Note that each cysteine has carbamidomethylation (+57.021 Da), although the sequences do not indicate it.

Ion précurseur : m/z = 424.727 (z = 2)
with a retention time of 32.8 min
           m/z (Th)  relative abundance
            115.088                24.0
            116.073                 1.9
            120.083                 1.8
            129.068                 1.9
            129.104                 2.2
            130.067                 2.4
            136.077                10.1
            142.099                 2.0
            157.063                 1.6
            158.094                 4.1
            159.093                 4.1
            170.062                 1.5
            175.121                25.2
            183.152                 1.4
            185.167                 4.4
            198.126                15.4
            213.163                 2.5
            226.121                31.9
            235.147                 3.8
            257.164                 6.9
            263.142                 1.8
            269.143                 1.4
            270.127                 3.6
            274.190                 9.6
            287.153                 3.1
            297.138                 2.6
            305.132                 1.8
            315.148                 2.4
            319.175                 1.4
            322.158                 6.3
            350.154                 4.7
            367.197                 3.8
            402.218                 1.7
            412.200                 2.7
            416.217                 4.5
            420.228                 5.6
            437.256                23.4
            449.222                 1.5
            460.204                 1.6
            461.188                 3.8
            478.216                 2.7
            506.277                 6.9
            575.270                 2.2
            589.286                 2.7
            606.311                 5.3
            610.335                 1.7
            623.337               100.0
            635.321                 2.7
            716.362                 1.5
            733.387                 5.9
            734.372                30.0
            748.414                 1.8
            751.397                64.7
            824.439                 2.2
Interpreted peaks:
136.077	immonium Y
158.094	y1-17
159.093	immonium W
175.121	y1
198.126	a2
226.121	b2
235.147	internal YV-28
257.164	y2-17
263.142	internal YV
274.190	y2
287.153	internal QW-28
315.148	internal QW
322.158	internal WY-28
350.154	internal WY
412.200	b3
416.217	p-17^2
420.228	y3-17
437.256	y3
449.222	internal WYV
478.216	internal QWY
575.270	b4
606.311	y4-17
623.337	y4
734.372	y5-17
751.397	y5
Rank 1: PQWYVR (confidence 99%)
Calculated mass: 847.4341 Da | Bonds covered: 5 of 5 | Species: Homo sapiens | Measured neutral mass: 847.439 Da | Order not shown by the fragments: none

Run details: Biological source: Homo sapiens. The proteins underwent trypsin digestion. Frag. method: HCD.